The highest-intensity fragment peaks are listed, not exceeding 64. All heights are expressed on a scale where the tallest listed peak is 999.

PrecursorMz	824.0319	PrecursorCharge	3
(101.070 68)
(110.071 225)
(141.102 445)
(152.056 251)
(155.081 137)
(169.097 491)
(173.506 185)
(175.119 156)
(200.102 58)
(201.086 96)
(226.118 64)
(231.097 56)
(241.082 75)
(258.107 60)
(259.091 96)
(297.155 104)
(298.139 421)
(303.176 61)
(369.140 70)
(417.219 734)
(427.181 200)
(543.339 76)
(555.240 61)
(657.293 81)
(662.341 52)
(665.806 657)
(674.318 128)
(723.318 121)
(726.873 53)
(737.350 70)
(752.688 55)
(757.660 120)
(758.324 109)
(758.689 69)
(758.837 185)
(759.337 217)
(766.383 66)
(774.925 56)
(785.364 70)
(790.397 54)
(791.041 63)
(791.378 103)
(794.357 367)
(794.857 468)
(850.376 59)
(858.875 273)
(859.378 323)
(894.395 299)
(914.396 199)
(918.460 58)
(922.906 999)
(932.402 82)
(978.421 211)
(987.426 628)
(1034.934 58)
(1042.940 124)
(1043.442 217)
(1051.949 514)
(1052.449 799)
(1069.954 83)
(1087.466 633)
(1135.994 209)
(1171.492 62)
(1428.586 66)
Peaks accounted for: 175.119 [y1], 303.176 [y2], 417.219 [y3], 674.318 [y6], 932.402 [y8], 665.806 [y11^2], 723.318 [y12^2], 758.837 [y13^2], 794.357 [y14^2], 858.875 [y15^2], 894.395 [y16^2], 922.906 [y17^2], 987.426 [y18^2], 1051.949 [y19^2], 1087.466 [y20^2], 1135.994 [y21^2], 757.660 [y21^3], 200.102 [b3], 297.155 [b4], 657.293 [y6-NH3], 914.396 [y8-H2O], 978.421 [y18-H2O^2], 1042.940 [y19-H2O^2], 1043.442 [y19-NH3^2], 101.070 [a2], 141.102 [internal-AP-CO], 169.097 [internal-AP], 201.086 [internal-AE], 226.118 [internal-GAP], 231.097 [internal-EE-CO], 241.082 [internal-EE-H2O], 258.107 [internal-EGA], 259.091 [internal-EE], 298.139 [internal-PAE], 427.181 [internal-PAEE], 555.240 [internal-PAEEGA], 759.337 [y13^2 M+1], 794.857 [y14^2 M+1], 859.378 [y15^2 M+1], 1052.449 [y19^2 M+1]
Best hit: AGAPAEEGAEAADNQREEAADNQR 0.99
Modifications: none
Molecular formula: C96H152N34O43
Precursor mass error: -0.6 ppm
Cleavages seen: 16 of 23
Taxon: Homo sapiens
Precursor neutral mass: 2469.074 Da
Order not fixed by the main ion series: A1-A3, N14-R16, A19-D21

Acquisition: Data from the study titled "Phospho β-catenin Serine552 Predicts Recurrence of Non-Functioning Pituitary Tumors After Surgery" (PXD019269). The specimen is from Homo sapiens. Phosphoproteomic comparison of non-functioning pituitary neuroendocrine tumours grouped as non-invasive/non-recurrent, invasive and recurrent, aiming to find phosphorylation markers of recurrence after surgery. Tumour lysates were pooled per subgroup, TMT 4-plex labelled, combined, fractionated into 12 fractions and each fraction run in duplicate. Recorded for this sample: material: pituitary tumour tissue; clinical group: non-functioning pituitary tumour; extract: TiO2 phosphopeptide enrichment; tmt channels: non-invasive/non-recurrent (126), invasive (127, 129), recurrent (130); fraction: bRPLC fraction 5. enzyme=trypsin. Mass spectrometer LTQ Orbitrap, fragmentation HCD.